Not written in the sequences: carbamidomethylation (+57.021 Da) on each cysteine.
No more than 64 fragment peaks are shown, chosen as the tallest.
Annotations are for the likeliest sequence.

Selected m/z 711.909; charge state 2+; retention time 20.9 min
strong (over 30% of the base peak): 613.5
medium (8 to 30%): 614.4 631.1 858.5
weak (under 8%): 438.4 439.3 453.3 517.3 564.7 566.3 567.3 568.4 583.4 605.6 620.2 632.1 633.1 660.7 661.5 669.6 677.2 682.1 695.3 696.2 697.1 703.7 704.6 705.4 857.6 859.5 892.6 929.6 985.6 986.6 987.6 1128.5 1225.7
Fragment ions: -
Matches: not identified
Precursor neutral mass: 1421.803 Da

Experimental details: Source organism: Leishmania infantum. Promastigote NP-40 lysates (20 mg protein) immunoprecipitated with anti-myc beads, on-bead trypsin digestion, C18 StageTip desalting; EASY-nLC PicoFrit C18 65 min gradient, Orbitrap Velos DDA top20 CID; Proteome Discoverer/Sequest. Recorded for this sample: material: promastigote cells; genotype: 3xmyc-mCherry::SKP1 tagged; treatment: anti-myc pull-down, bait SKP1; extract: anti-myc immunoprecipitate, on-bead tryptic digest. Peptides were produced with trypsin as the protease. Run on LTQ Orbitrap Velos, fragmented with CID. Fragment masses are of low resolution, good to about 0.5 m/z.